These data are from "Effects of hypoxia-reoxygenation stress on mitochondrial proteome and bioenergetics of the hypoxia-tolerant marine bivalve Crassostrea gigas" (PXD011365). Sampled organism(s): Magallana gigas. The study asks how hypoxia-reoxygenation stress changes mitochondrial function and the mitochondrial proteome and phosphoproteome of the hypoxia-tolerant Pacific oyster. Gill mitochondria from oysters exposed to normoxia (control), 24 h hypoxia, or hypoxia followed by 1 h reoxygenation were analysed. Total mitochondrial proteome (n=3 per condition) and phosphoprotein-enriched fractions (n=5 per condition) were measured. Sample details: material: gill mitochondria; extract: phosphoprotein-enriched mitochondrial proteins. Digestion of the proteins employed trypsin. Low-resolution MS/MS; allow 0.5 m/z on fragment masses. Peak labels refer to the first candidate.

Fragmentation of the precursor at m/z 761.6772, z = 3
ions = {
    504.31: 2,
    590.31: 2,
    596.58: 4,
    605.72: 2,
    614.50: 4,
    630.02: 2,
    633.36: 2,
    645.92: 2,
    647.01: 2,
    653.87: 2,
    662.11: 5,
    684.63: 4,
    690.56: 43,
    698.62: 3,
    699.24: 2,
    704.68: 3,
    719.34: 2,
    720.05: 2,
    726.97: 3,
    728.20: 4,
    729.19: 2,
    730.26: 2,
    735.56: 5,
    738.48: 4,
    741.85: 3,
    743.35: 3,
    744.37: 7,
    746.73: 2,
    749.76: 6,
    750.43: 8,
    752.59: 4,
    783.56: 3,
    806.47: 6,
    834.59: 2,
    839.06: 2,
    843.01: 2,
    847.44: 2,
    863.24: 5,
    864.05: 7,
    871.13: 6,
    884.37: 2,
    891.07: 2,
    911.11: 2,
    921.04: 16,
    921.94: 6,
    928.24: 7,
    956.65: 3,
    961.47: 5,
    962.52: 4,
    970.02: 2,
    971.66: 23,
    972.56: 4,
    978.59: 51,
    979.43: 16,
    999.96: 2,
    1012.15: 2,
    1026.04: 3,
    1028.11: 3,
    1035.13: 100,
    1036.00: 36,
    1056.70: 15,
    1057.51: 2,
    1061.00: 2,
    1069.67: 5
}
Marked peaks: 590.31: y4+ | 690.56: y16+++ | 921.04: y14++ | 978.59: y15++ | 1035.13: y16++
Proposed peptides:
  TLLDDC(cam)QFVC(cam)IAQEDYHR [confident]
Mods: carbamidomethylation on C6 and carbamidomethylation on C10 | Chemical formula: C97H147N27O33S2 | Matched intensity: 44% | Backbone bonds with an ion: 4 of 17 | Neutral mass: 2282.010 Da